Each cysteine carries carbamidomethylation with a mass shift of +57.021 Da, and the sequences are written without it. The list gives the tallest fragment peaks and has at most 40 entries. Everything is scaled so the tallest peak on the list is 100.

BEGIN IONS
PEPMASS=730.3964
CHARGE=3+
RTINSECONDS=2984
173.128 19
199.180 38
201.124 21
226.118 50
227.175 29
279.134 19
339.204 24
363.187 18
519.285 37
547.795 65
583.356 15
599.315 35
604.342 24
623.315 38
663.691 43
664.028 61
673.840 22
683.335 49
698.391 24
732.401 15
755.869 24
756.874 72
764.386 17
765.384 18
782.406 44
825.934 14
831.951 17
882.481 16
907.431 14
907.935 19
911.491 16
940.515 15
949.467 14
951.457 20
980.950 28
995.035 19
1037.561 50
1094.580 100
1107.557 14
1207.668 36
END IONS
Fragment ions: 363.187 y3 +SEK; 599.315 y5 +HV; 698.391 y6 +V; 940.515 y8 +EL; 1037.561 y9 +P; 519.285 y9 2+; 1094.580 y10 +G; 547.795 y10 2+; 1207.668 y11 +I; 604.342 y11 2+; 825.934 y15 2+; 882.481 y16 2+ +I; 995.035 y18 2+ +PQ; 663.691 y18 3+; 201.124 b2 +IS; 173.128 a2; 226.118 int. PQ; 339.204 int. PQI; 683.335 int. PQITNE; 664.028 y18 3+ isotope
Peptide: ISPQITNEVIGPELVHVSEK
Reliability: 99%
Formula: C97H161N25O32
Monoisotopic mass: 2188.1739 Da
Intensity explained: 59%
Backbone bonds with an ion: 10 of 19

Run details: Source species: Homo sapiens. Ion dissociation was performed by HCD.